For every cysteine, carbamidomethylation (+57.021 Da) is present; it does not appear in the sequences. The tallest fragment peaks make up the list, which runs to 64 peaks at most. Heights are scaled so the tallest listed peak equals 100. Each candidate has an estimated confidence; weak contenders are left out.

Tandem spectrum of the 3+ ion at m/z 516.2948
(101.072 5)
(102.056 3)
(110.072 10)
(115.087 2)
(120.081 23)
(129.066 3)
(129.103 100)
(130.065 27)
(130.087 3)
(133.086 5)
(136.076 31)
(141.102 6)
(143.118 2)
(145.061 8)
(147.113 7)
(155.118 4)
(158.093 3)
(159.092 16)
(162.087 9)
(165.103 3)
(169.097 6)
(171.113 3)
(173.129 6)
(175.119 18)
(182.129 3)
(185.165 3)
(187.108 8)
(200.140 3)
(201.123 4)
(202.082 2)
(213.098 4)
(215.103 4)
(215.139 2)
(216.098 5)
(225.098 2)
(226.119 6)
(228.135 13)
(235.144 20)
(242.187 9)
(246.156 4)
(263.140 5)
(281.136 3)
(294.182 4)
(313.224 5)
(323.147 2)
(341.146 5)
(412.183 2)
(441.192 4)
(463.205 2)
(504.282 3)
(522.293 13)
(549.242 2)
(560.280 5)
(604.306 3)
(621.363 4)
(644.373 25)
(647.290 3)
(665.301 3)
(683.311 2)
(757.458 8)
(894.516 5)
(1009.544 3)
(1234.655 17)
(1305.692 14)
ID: IKAPQDHIGAVLER
Posterior probability: 99%
Other candidates: none in contention
Calculated mass: 1545.8627 Da
Intensity explained: 28%
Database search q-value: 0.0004
Taxon: Mus musculus
Precursor neutral mass: 1545.863 Da
Stretches of unproven order: I1-K2, P4-Q5, A10-E13
Peaks accounted for:
imm. Q 101.07
imm. E 102.06
imm. H 110.07
y1-NH3 158.09
y1 175.12
internal-GAV 228.14
b2 242.19
y5(2+) 294.18
b3 313.22
internal-PQD 341.15
internal-APQD 412.18
y6 644.37
y7 757.46
y8 894.52
y9 1009.54
y11 1234.66
y12 1305.69

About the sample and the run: This one is from Mus musculus. Protein cleavage by trypsin. The peptides were measured on Q Exactive HF. Fragment peaks have been charge-reduced to 1+ wherever their charge could be determined.